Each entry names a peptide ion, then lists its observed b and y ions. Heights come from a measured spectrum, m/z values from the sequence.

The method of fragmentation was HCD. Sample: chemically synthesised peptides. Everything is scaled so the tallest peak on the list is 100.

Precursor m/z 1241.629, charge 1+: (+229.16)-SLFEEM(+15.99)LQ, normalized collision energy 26
147.076[1] <y1>
260.160[1] <y2>
317.202[10] <b1>
407.196[2] <y3>
430.286[22] <b2>
577.355[33] <b3>
706.397[59] <b4>
812.349[4] <y6>
835.440[90] <b5>
925.434[5] <y7>
982.475[72] <b6>
1095.559[100] <b7>

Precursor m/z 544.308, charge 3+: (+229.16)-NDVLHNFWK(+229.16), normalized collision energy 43
344.213[7] <b1>
376.276[43] <y1>
404.729[10] <b5(2+)>
459.240[100] <b2>
461.751[9] <b6(2+)>
558.308[73] <b3>
562.355[34] <y2>
671.393[59] <b4>
709.423[13] <y3>
808.451[2] <b5>
823.466[9] <y4>

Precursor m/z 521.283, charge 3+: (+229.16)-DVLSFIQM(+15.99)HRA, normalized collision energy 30
192.111[4] <y3(2+)>
246.156[13] <y2>
265.629[5] <y4(2+)>
329.658[12] <y5(2+)>
345.197[8] <b1>
383.215[32] <y3>
386.200[28] <y6(2+)>
444.266[34] <b2>
459.734[16] <y7(2+)>
503.250[7] <y8(2+)>
530.250[37] <y4>
557.350[34] <b3>
644.382[94] <b4>
658.309[87] <y5>
771.393[22] <y6>
791.450[100] <b5>
904.534[24] <b6>
918.461[5] <y7>
1032.593[5] <b7>

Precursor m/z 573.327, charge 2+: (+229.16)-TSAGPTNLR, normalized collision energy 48
175.119[85] <y1>
288.203[15] <y2>
331.218[38] <b1>
402.246[6] <y3>
418.250[31] <b2>
489.287[34] <b3>
546.308[100] <b4>
600.346[6] <y5>
643.361[2] <b5>
657.368[10] <y6>
728.405[8] <y7>
744.409[10] <b6>
815.437[7] <y8>
858.452[12] <b7>

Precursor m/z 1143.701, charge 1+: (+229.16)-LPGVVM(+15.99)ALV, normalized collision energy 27
231.170[5] <y2>
343.254[100] <b1>
440.307[8] <b2>
449.243[4] <y4>
497.328[7] <b3>
596.397[43] <b4>
695.465[41] <b5>
801.454[79] <y8>
842.501[12] <b6>
913.538[15] <b7>
1026.622[8] <b8>

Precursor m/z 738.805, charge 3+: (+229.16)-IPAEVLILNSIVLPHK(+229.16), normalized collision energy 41
257.171[22] <y2(2+)>
305.697[19] <y3(2+)>
343.254[27] <b1>
362.239[2] <y4(2+)>
376.276[58] <y1>
511.344[2] <b3>
513.335[35] <y2>
610.387[100] <y3>
640.387[46] <b4>
723.471[14] <y4>
739.455[75] <b5>
822.540[9] <y5>
852.539[73] <b6>
935.624[2] <y6>
965.623[30] <b7>
1022.656[2] <y7>
1078.707[8] <b8>
1136.699[2] <y8>
1192.750[2] <b9>
1249.783[1] <y9>
1279.782[2] <b10>

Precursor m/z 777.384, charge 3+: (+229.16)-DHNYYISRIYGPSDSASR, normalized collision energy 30
175.119[20] <y1>
298.653[5] <b3(2+)>
345.197[20] <b1>
380.185[10] <b4(2+)>
420.220[39] <y4>
461.716[9] <b5(2+)>
482.256[4] <b2>
518.258[3] <b6(2+)>
596.299[3] <b3>
639.825[9] <b8(2+)>
696.367[5] <b9(2+)>
759.362[8] <b4>
776.353[10] <y8>
777.899[100] <b10(2+)>
806.409[5] <b11(2+)>
922.426[4] <b5>
924.947[6] <y16(2+)>
939.417[9] <y9>
955.965[31] <b14(2+)>
993.477[33] <y17(2+)>
999.481[3] <b15(2+)>
1035.000[5] <b16(2+)>
1035.510[6] <b6>
1052.501[6] <y10>
1078.516[9] <b17(2+)>

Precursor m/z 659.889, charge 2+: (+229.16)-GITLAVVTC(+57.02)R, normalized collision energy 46
175.119[70] <y1>
287.192[60] <b1>
335.150[13] <y2>
400.276[32] <b2>
436.197[8] <y3>
501.323[74] <b3>
535.266[7] <y4>
614.407[90] <b4>
634.334[5] <y5>
685.445[100] <b5>
705.371[9] <y6>
784.513[19] <b6>
818.455[3] <y7>
919.503[5] <y8>
1032.587[2] <y9>

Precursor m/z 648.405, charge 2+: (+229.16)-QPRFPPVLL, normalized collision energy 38
132.102[8] <y1>
245.186[37] <y2>
358.229[89] <b1>
379.729[10] <b4(2+)>
428.256[38] <b5(2+)>
441.307[8] <y4>
476.782[74] <b6(2+)>
526.316[100] <b7(2+)>
538.360[61] <y5>
582.858[85] <b8(2+)>
611.383[18] <b3>
685.428[5] <y6>
758.451[11] <b4>
938.582[74] <y8>
1051.625[30] <b7>

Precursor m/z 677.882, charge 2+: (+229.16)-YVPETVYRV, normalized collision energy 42
118.086[1] <y1>
274.187[5] <y2>
393.234[100] <b1>
432.235[2] <y7(2+)>
437.251[8] <y3>
492.302[79] <b2>
536.319[3] <y4>
619.343[4] <b8(2+)>
637.367[16] <y5>
718.397[26] <b4>
766.409[2] <y6>
819.445[25] <b5>
863.462[31] <y7>
918.513[8] <b6>
962.531[9] <y8>
1081.577[3] <b7>

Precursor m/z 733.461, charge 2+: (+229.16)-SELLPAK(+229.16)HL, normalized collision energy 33
269.161[11] <y2>
317.202[10] <b1>
446.245[37] <b2>
559.329[46] <b3>
599.384[36] <b7(2+)>
626.419[10] <y3>
667.913[71] <b8(2+)>
672.413[85] <b4>
794.509[100] <y5>
840.503[6] <b6>
907.593[17] <y6>
1020.677[16] <y7>
1149.719[6] <y8>

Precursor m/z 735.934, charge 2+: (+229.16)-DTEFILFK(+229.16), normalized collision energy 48
345.197[48] <b1>
376.276[31] <y1>
446.245[22] <b2>
523.344[25] <y2>
575.287[100] <b3>
636.428[13] <y3>
722.356[69] <b4>
749.512[4] <y4>
835.440[20] <b5>
896.581[2] <y5>
948.524[4] <b6>

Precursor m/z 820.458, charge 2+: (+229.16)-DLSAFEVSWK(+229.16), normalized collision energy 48
345.197[100] <b1>
376.276[26] <y1>
458.281[29] <b2>
545.313[48] <b3>
562.355[11] <y2>
616.350[37] <b4>
649.387[12] <y3>
748.456[4] <y4>
763.419[19] <b5>
877.498[1] <y5>
892.461[20] <b6>
991.530[2] <b7>
1024.567[1] <y6>

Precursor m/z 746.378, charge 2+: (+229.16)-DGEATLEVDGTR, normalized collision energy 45
175.119[59] <y1>
276.167[4] <y2>
333.188[100] <y3>
345.197[24] <b1>
402.219[10] <b2>
448.215[3] <y4>
531.261[41] <b3>
547.283[9] <y5>
602.298[33] <b4>
676.326[3] <y6>
703.346[39] <b5>
789.410[3] <y7>
816.430[10] <b6>
890.458[1] <y8>
945.473[9] <b7>
961.495[3] <y9>
1147.559[5] <y11>